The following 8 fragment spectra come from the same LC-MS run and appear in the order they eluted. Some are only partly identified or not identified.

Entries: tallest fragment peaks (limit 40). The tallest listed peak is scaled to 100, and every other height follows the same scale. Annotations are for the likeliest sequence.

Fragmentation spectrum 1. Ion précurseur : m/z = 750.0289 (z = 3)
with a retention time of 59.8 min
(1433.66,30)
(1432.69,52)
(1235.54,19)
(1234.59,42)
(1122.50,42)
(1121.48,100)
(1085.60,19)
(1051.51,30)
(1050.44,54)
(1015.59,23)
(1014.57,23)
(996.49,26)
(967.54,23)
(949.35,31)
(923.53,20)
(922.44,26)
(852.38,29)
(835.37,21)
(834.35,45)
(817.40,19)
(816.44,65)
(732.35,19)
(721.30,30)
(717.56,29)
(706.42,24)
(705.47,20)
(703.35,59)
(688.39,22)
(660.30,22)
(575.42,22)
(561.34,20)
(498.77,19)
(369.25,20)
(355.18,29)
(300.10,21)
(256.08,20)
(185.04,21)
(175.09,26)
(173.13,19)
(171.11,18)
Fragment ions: -
Sequence: unknown

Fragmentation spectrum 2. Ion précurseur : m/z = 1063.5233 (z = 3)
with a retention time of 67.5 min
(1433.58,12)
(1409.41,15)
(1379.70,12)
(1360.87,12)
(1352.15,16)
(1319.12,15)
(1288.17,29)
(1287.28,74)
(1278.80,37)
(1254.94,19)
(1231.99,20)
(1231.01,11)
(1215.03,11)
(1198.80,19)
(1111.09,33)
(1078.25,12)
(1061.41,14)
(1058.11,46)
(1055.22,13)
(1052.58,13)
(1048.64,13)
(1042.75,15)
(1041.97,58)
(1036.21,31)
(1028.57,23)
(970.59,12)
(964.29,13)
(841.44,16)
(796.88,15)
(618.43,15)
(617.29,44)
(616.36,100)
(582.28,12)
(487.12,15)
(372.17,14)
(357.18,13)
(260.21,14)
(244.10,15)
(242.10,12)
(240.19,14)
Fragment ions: y2+ +IK = 260.21 | y5+ +DQL = 616.36 | y14++ = 796.88 | y19++ = 1061.41 | y22++ +LQV = 1231.01 | y24++ +LQ = 1352.15 | y25++ +D = 1409.41 | b3+ +EKN = 372.17 | b4+ +D = 487.12 | b4++ = 244.10 | b7+ +LQL = 841.44 | b23++ = 1287.28 | b2-H2O+ = 240.19 | b5-H2O+ = 582.28 | b12-NH3+ = 1379.70 | y5+ 13C = 617.29
Sequence: EKNDLQLQVQAEAEGLADAEERC[+31.9898]DQLIK [very low, 35%]

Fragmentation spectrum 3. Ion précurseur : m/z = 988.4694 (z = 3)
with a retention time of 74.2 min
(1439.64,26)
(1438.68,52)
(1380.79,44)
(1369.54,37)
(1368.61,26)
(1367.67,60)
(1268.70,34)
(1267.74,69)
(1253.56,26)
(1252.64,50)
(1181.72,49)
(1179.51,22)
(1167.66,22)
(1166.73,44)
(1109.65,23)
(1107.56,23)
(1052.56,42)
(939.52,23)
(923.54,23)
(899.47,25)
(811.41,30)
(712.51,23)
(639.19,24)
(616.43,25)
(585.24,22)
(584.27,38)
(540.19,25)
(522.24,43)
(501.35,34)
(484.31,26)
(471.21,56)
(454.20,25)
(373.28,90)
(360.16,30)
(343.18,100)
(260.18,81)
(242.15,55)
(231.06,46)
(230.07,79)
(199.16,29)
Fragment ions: y2+ +IK = 260.18 | y3+ +L = 373.28 | y4+ +Q = 501.35 | y5+ +D = 616.43 | y7+ +RC[+47.9847] = 923.54 | y8+ +E = 1052.56 | y10+ +AE = 1252.64 | y11+ +D = 1367.67 | y12+ +A = 1438.68 | b2+ +ND = 230.07 | b3+ +L = 343.18 | b4+ +Q = 471.21 | b5+ +L = 584.27 | b7+ +QV = 811.41 | b8+ +Q = 939.52 | y2-H2O+ = 242.15 | y4-NH3+ = 484.31 | b4-NH3+ = 454.20 | b6+ or y19-H2O+++ = 712.51 | y9+ or y21-H2O++ = 1181.72 | y10+ 13C = 1253.56 | y11+ 13C = 1368.61 | y12+ 13C = 1439.64
Sequence: NDLQLQVQAEADSLADAEERC[+47.9847]DQLIK [low, 40%]

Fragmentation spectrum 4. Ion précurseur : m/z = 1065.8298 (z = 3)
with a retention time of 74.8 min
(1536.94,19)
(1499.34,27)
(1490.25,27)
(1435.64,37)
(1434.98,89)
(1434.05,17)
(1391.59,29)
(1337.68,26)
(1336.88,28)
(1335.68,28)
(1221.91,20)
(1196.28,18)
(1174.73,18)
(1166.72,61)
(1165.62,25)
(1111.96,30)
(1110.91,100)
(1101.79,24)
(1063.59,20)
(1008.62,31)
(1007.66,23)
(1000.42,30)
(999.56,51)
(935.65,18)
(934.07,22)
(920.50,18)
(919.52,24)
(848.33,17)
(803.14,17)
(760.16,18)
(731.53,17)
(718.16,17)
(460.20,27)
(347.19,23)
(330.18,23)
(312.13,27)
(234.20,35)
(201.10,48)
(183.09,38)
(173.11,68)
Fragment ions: -
Sequence: no peptide assigned

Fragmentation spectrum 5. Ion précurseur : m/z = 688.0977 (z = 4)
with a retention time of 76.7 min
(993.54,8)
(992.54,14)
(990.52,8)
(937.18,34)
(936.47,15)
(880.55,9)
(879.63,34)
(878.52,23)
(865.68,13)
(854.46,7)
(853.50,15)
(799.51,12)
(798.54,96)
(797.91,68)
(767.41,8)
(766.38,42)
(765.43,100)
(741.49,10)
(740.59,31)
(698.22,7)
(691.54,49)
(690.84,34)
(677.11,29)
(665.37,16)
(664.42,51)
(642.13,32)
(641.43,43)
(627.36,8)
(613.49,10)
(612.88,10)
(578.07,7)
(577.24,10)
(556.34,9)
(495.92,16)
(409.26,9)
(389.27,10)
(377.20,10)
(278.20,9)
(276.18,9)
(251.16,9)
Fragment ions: y2+ +EK = 276.18 | y3+ +L = 389.27 | y5+ +GW[Dioxidation] = 664.42 | y6+ +T = 765.43 | y7+ +I = 878.52 | y8+ +N = 992.54 | b4+ = 409.26 | b5+ +F = 556.34 | b6+ +A = 627.36 | b8+ +LI = 853.50 | b9+ +H = 990.52 | b9++ = 495.92 | b10++ +Y = 577.24 | b11++ +A = 612.88 | b12++ +G = 641.43 | b13++ +V = 690.84 | b14++ +V = 740.59 | b15++ +D = 797.91 | b16++ +Y = 879.63 | b17++ +N = 936.47 | y5+ 13C = 665.37 | y6+ 13C = 766.38 | b8+ 13C = 854.46 | y8+ 13C = 993.54
Sequence: AEAHFALIHYAGVVDYNITGW[Dioxidation]LEK [fairly high, 85%]
PTMs: dioxidation on W21 | Chemical formula: C128H185N31O37 | Calculated monoisotopic mass: 2748.3548 Da | Backbone bonds with an ion: 17 of 23 | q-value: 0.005 | Order not fixed by the main ion series: A1-H4, G20-W21, E23-K24

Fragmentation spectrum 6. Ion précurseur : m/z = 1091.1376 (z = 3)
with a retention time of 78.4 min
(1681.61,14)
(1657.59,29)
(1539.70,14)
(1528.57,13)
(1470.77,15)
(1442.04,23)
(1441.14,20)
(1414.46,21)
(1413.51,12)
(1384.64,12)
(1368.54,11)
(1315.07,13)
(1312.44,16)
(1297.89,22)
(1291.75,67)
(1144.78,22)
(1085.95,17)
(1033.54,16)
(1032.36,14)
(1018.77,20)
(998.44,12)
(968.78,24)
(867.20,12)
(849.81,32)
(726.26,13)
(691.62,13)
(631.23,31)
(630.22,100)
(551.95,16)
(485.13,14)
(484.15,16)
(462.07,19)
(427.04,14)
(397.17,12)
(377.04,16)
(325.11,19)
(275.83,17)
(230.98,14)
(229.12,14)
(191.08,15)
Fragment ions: y3+ +WEK = 462.07 | y5+ +PA = 630.22 | y12+ = 1470.77 | y18++ = 1144.78 | y20++ +YM = 1291.75 | y22++ +GE = 1384.64 | y23++ +G = 1413.51 | y24++ +G = 1442.04 | b10++ = 427.04 | b24-H2O++ = 1312.44 | a2+ = 191.08 | y2+ or b3+ = 275.83 | y5+ 13C = 631.23
Sequence: FAGGGGGGEYMEQ[Deamidated]EEDWDRDLLLDPAWEK [medium, 65%]

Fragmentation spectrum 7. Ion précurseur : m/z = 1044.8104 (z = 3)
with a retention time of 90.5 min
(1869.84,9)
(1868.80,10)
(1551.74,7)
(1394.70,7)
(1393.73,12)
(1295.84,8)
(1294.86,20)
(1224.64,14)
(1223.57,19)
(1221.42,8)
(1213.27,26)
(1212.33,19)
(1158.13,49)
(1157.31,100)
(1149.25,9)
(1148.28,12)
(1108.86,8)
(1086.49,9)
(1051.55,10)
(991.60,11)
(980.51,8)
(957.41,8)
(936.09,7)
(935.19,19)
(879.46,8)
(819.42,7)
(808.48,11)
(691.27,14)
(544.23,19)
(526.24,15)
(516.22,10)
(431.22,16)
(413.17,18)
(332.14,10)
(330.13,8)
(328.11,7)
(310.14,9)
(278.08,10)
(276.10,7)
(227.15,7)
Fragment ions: y2+ +MK = 278.08 | y8+ = 957.41 | y9+ +E = 1086.49 | y10+ +H = 1223.57 | y12+ +GI = 1393.73 | y14+ +SA = 1551.74 | y17+ +GME = 1868.80 | y17++ = 935.19 | y18++ +I = 991.60 | y20++ +SF = 1108.86 | y21++ +P = 1157.31 | y22++ +Q = 1221.42 | y23++ +F = 1294.86 | b3+ +CPE = 330.13 | b4+ +T = 431.22 | b5+ +L = 544.23 | b6+ +F = 691.27 | b7+ +Q = 819.42 | b4-H2O+ = 413.17 | b5-H2O+ = 526.24 | a5+ = 516.22 | y10+ 13C = 1224.64 | y12+ 13C = 1394.70 | y17+ 13C = 1869.84
Sequence: CPETLFQPSFIGMESAGIHETTYNSIMK via the M+1 peak [low, 55%] or CPETLFQ[+0.9840]PSFIGMESAGIHETTYNSIMK [very low, 15%]
The 1 Da shift has two readings: isotope or deamidation.

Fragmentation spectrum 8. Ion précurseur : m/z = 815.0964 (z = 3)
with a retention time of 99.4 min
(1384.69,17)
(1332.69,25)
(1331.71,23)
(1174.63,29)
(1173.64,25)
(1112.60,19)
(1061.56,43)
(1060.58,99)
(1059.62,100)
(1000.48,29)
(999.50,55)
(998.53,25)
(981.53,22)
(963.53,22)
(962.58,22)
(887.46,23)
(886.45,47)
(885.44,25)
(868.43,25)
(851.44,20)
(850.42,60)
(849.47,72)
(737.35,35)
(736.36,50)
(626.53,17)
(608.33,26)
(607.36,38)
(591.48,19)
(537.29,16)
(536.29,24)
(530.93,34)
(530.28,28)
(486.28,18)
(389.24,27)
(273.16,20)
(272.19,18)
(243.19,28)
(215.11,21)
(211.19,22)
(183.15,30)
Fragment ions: y4+ = 389.24 | y5+ +F = 536.29 | y6+ +A = 607.36 | y7+ +E = 736.36 | y8+ +L = 849.47 | y9+ +L = 962.58 | y10+ +P = 1059.62 | y10++ = 530.28 | y11+ +N = 1173.64 | y13+ +SA = 1331.71 | b2+ +IQ[Deamidated] = 243.19 | b8+ = 886.45 | b9+ +I = 999.50 | b10+ +I = 1112.60 | b13+ +SAN = 1384.69 | b8-H2O+ = 868.43 | b9-H2O+ = 981.53 | b11-H2O++ = 591.48 | a2+ = 215.11 | a3+ = 272.19 | a5+ = 486.28 | b8+ 13C = 887.46 | b9+ 13C = 1000.48
Sequence: IQ[Deamidated]GTLEDQIISANPLLEAFGNAK [fairly high, 90%]
PTMs: deamidation on Q2 | Chemical formula: C108H175N27O37 | Calculated monoisotopic mass: 2442.2642 Da | Backbone bonds with an ion: 12 of 22 | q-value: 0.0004 | Order not fixed by the main ion series: I1-Q2, G3-Q8, S11-A12, G20-K23

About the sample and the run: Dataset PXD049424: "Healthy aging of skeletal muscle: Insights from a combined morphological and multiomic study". The sample was sourced from Homo sapiens. The proteins had been digested by trypsin. Fragment spectra were generated by HCD and measured on Orbitrap Fusion Lumos. Low-resolution MS/MS; allow 0.5 m/z on fragment masses.